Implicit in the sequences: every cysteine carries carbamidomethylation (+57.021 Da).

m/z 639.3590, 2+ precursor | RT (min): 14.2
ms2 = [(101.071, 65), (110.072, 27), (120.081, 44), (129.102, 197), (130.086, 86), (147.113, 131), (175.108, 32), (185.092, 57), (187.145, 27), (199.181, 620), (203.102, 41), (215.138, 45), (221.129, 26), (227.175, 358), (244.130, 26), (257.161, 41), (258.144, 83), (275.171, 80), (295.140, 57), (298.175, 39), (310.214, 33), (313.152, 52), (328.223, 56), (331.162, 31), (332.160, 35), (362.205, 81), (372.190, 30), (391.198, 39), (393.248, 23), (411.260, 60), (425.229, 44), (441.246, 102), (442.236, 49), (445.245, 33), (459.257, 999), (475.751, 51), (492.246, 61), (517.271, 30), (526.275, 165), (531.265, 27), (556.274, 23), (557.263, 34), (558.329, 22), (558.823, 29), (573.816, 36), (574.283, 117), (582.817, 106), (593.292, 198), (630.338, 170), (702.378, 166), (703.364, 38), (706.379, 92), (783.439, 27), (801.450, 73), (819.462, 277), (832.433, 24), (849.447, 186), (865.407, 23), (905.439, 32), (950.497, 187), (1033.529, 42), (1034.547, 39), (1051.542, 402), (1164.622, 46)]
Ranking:
- ILTTFKDPSQK - 99%
Modifications: none; Formula: C58H96N14O18; Calculated monoisotopic mass: 1276.7027 Da; Error: +0.6 ppm; Cleavages seen: 10 of 10; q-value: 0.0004; Source protein: NET1-associated nuclear protein 1 (NAN1, Q02931); Protein positions: 153-163; Protein's organism: Saccharomyces cerevisiae; Measured neutral mass: 1276.703 Da; Stretches of unproven order: none
Explained peaks:
101.07 → imm(Q)
120.08 → imm(F)
129.10 → y1-H2O
130.09 → y1-NH3
147.11 → y1
175.11 → int TT-CO
185.09 → int PS
187.15 → int LT-CO
199.18 → a2
203.10 → int TT
215.14 → int LT
227.18 → b2
244.13 → int KD
257.16 → y2-H2O
258.14 → y2-NH3
275.17 → y2
295.14 → int PSQ-H2O
310.21 → b3-H2O
313.15 → int PSQ
328.22 → b3
362.21 → y3
391.20 → int FKD
411.26 → b4-H2O
425.23 → y7++
441.25 → y4-H2O
459.26 → y4
475.75 → y8++
492.25 → int TFKD
517.27 → y9-H2O++
526.28 → y9++
556.27 → y5-H2O
557.26 → y5-NH3
558.33 → b5-H2O
573.82 → y10-H2O++
574.28 → y5
582.82 → y10++
702.38 → y6
801.45 → b7-H2O
819.46 → b7
849.45 → y7
950.50 → y8
1033.53 → y9-H2O
1051.54 → y9
1164.62 → y10

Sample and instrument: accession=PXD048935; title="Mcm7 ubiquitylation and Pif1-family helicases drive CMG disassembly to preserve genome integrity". Species of origin: Saccharomyces cerevisiae. The sample: strain: W303 background; material: cell extract immunoprecipitate; time: mid S-phase; extract: IgG immunoprecipitation, gel lane cut into 40 slices. Proteins were digested with trypsin. The measurements were made on Orbitrap Exploris 480.